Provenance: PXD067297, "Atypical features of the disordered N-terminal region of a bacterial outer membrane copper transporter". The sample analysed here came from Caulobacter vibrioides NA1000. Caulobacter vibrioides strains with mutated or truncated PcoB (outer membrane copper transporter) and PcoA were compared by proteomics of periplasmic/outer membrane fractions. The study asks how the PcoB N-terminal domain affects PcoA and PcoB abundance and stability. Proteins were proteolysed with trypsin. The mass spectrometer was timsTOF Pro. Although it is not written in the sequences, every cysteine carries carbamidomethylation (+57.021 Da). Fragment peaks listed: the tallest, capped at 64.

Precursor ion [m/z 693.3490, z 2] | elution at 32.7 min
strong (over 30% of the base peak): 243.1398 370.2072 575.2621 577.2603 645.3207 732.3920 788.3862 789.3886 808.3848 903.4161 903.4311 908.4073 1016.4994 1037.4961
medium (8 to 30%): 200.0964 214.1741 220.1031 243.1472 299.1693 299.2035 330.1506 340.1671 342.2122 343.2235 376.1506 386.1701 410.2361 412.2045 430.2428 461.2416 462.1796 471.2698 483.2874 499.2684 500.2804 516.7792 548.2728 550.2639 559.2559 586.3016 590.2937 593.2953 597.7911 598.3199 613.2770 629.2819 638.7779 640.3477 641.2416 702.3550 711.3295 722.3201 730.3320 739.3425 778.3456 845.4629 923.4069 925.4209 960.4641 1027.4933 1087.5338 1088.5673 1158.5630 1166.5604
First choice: GAVAALDPLNDSSR
Confidence in the match: more likely than not, 80%
Alternative assignments: none
Precursor neutral mass: 1384.683 Da
Labelled peaks:
- 788.3862: y7
- 903.4161: y8
- 370.2072: b5
- 1016.4994: y9
- 1158.5630: y11
- 342.2122: a5
- 299.1693: b4
- 1087.5338: y10
- 483.2874: b6
- 598.3199: b7